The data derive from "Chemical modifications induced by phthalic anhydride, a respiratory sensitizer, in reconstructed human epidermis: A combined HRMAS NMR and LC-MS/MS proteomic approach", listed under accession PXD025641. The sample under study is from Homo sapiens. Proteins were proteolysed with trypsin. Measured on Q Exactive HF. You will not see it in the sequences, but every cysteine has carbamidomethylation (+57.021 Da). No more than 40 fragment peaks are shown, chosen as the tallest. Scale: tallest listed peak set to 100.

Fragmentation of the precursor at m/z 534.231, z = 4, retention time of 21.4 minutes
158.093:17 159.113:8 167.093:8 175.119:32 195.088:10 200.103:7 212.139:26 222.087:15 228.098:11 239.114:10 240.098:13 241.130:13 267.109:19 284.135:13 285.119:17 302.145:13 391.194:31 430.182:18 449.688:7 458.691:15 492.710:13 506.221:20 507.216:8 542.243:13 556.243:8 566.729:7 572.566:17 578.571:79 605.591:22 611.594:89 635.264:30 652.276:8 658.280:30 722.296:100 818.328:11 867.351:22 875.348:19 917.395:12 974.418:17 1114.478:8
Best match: GSR(cit)VSQDRDSEGHSEDSER
Probability correct: 99%
Close rivals: n/a
Modifications: citrullination on R3 | Molecular formula: C80H128N30O39 | Calculated mass: 2132.8955 Da | Intensity explained: 63% | Protein: Filaggrin (FLG, P20930) | Organism: Homo sapiens | Precursor neutral mass: 2132.895 Da | Stretches of unproven order: G1-R3, S5-D9, S10-E11, S17-E18
Annotated peaks: 158.093 y1-NH3, 167.093 internal GH-CO, 175.119 y1, 195.088 internal GH, 284.135 b3-H2O, 285.119 b3-NH3, 302.145 b3, 391.194 y3, 430.182 y7++, 449.688 y8-H2O++, 458.691 y8++, 506.221 y4, 566.729 y10++, 578.571 y15+++, 611.594 y16+++, 635.264 y5, 722.296 y6, 867.351 y15++